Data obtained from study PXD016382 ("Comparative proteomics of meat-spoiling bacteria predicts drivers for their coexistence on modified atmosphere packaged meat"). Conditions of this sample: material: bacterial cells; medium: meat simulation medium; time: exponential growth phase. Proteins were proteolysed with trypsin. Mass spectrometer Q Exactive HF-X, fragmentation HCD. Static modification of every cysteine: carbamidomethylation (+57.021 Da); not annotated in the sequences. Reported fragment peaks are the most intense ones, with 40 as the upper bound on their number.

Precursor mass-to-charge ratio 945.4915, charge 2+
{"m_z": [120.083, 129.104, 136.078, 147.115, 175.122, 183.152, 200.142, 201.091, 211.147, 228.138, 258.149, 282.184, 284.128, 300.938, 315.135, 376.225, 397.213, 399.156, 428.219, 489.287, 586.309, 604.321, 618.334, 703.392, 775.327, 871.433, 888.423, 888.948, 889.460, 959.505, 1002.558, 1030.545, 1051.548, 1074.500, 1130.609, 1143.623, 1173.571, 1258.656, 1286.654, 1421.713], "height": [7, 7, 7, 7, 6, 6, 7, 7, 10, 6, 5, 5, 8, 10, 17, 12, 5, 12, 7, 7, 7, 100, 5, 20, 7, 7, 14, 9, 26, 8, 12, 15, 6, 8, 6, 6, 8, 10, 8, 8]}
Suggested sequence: IPADDTFQLWVPMTQK (confidence 99%)
Formula: C87H132N20O25S | Precursor error: +15.4 ppm | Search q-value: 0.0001 | Neutral mass: 1888.968 Da | Order taken from the database: D5-F7, L9-W10, P12-M13, T14-Q15
Fragment ions:
120.083  imm(F)
129.104  y1-H2O
147.115  y1
183.152  a2
211.147  b2
258.149  y2-NH3
282.184  b3
284.128  internal-PAD
376.225  y3
397.213  b4
399.156  internal-PADD
586.309  y5-H2O
604.321  y5
703.392  y6
888.423  b8
888.948  y15 2+
1002.558  y8
1130.609  y9
1286.654  b11